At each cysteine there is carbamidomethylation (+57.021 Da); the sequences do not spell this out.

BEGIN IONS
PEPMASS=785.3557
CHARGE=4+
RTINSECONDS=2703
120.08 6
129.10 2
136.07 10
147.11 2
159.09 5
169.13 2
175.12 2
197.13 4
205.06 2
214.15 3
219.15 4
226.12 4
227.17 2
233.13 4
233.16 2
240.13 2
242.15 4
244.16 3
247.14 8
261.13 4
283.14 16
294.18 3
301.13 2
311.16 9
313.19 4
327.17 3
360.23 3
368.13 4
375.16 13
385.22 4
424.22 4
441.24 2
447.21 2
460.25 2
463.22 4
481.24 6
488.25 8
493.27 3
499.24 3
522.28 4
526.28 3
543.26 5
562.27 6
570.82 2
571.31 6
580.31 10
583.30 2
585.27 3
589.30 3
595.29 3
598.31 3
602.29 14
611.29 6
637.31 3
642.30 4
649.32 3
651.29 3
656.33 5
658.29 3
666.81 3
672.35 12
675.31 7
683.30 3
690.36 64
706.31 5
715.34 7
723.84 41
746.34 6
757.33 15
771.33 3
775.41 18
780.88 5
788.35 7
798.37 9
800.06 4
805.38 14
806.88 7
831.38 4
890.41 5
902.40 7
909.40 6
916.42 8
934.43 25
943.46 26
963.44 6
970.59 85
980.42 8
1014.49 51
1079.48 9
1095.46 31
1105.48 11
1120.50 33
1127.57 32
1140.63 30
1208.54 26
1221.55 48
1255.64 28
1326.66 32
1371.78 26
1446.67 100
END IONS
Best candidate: FYPYNINWNYGM[Oxidation]LPQTWEDPAHTHK (probable, 90%)
Modified residues: oxidation on M12
Molecular formula: C147H196N36O40S
Share of listed intensity explained: 43%
Cleavages seen: 11 of 24
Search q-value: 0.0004
Observed mass: 3137.394 Da
Residues whose order the peaks leave open: F1-I6, N7-L13, P20-A21, T23-H24
Assignments:
mz,ion
1446.67,y12
690.36,y6
1221.55,y10
723.84,y12^2
1120.50,y9
934.43,y8
283.14,a2
602.29,int PYNIN
805.38,y7
375.16,int PYN
672.35,y6-H2O
1105.48,y18-NH3^2
136.07,imm(Y)
798.37,b6
916.42,y8-H2O
488.25,int PYNI
788.35,y7-NH3
715.34,y12-NH3^2
675.31,y11^2
120.08,imm(F)
611.29,y10^2
159.09,imm(W)
522.28,y4
368.13,int YGM[Oxidation]
385.22,y3
327.17,int PQT
666.81,y11-NH3^2
129.10,y1-H2O
147.11,y1
447.21,int AHTH

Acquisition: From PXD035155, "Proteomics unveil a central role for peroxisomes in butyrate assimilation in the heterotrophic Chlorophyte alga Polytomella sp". Biological source: Polytomella sp. SAG 198.80. Conditions of this sample: strain: SAG 198.80; material: cells; medium: HAP medium with acetate (1 gC/L); time: exponential growth phase. Proteins were proteolysed with trypsin. The instrument was Q Exactive HF.